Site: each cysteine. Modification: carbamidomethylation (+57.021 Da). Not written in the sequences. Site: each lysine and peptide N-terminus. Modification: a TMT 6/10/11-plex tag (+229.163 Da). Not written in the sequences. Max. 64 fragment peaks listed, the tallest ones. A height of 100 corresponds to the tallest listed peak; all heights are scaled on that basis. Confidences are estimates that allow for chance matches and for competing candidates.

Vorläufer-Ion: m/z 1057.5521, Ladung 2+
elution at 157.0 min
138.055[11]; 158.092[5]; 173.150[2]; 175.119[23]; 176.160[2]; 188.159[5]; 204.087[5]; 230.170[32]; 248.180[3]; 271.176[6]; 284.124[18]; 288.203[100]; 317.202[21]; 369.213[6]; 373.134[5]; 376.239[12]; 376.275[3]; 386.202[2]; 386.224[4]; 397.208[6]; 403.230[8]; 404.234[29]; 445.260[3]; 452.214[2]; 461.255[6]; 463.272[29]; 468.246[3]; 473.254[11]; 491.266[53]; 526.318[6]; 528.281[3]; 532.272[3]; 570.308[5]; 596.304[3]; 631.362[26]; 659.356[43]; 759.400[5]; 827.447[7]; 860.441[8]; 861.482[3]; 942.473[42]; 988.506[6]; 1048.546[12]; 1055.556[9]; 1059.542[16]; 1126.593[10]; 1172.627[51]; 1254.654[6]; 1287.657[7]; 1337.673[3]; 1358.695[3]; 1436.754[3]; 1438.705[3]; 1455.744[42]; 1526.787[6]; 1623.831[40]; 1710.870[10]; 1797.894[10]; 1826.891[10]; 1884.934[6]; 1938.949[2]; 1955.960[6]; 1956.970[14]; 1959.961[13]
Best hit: SSSPAPADIAQTVQEDLR
Reliability: 0.99
Molecular formula: C86[13C]4H149N24[15N]O33
Theoretical neutral mass: 2113.0854 Da
From protein: Ras GTPase-activating protein-binding protein 1 (G3BP1, Q13283)
Protein positions: 230-247
Taxon: Homo sapiens
Measured neutral mass: 2113.090 Da
Residues the ladder does not order: V13-Q14
Fragment assignments: 175.119 = y1; 288.203 = y2; 403.230 = y3; 532.272 = y4; 759.400 = y6; 860.441 = y7; 988.506 = y8; 1059.542 = y9; 1172.627 = y10; 1287.657 = y11; 1358.695 = y12; 1455.744 = y13; 1526.787 = y14; 1623.831 = y15; 1710.870 = y16; 1797.894 = y17; 317.202 = b1; 404.234 = b2; 491.266 = b3; 659.356 = b5; 827.447 = b7; 942.473 = b8; 1055.556 = b9; 1126.593 = b10; 1254.654 = b11; 1826.891 = b16; 158.092 = y1-NH3; 271.176 = y2-NH3; 386.202 = y3-NH3; 1438.705 = y13-NH3; 386.224 = b2-H2O; 473.254 = b3-H2O; 570.308 = b4-H2O; 1436.754 = b13-H2O; 376.239 = a2; 463.272 = a3; 631.362 = a5; 1048.546 = parent-H2O^2; 284.124 = internal PAD; 373.134 = internal QED; 397.208 = internal PADI; 452.214 = internal PAPAD; 468.246 = internal PADIA; 596.304 = internal PADIAQ; 230.170 = intact tag

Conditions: organism=Homo sapiens. The sample: material: lung tissue; clinical group: never-smoker lung adenocarcinoma without EGFR or ALK alteration; extract: tryptic peptides, high-pH reversed-phase fraction, global proteome; fraction: 16. The sample was digested using trypsin. MS instrument: Q Exactive | fragmentation: HCD.